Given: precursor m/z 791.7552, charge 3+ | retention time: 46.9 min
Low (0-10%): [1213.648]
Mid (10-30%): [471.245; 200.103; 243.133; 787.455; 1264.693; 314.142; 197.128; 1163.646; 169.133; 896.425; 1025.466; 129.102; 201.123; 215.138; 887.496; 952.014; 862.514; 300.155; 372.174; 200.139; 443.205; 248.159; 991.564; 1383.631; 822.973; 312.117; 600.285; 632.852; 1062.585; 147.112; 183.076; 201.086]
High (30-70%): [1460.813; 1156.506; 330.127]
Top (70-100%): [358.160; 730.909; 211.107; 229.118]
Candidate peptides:
* (ac)-SVELEEALPVTTAEGMAKKVTK (99%)
Modifications: acetylation on the N-terminus | Molecular formula: C103H177N25O36S | Calculated monoisotopic mass: 2372.2509 Da | Precursor error: -3.0 ppm | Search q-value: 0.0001 | Protein: Histone H1.10 (H1-10, Q92522) | Residues: 2-23 | Protein's organism: Homo sapiens
Peak identities: 147.112 is y1 +K, 248.159 is y2 +T, 862.514 is y8, 991.564 is y9 +E, 1062.585 is y10 +A, 1163.646 is y11 +T, 1264.693 is y12 +T, 632.852 is y12^2, 1460.813 is y14 +PV, 730.909 is y14^2, 787.455 is y15^2 +L, 822.973 is y16^2 +A, 887.496 is y17^2 +E, 952.014 is y18^2 +E, 229.118 is b2 +(ac)-SV, 358.160 is b3 +E, 471.245 is b4 +L, 600.285 is b5 +E, 129.102 is y1-18, 211.107 is b2-18, 201.123 is a2, 169.133 is internal PV-28, 183.076 is internal EA-18, 197.128 is internal PV, 200.139 is internal AK, 201.086 is internal EA, 215.138 is internal EL-28, 243.133 is internal EL, 312.117 is internal EEA-18, 330.127 is internal EEA, 372.174 is internal ELE
Likely co-fragmented peptide: AQNIMESFENPFR [z=2] - 200.103 is b2, 896.425 is y7, 1025.466 is y8, 1156.506 is y9, 1383.631 is y11

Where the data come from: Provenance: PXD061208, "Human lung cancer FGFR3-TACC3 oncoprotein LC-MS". Material from Homo sapiens was analysed. Recorded for this sample: strain: A549; material: cell lysate immunoprecipitate; genotype: FGFR3 overexpression; extract: anti-FLAG immunoprecipitation. Proteolysis: trypsin. Fragmentation by HCD; spectra measured on Orbitrap Exploris 480.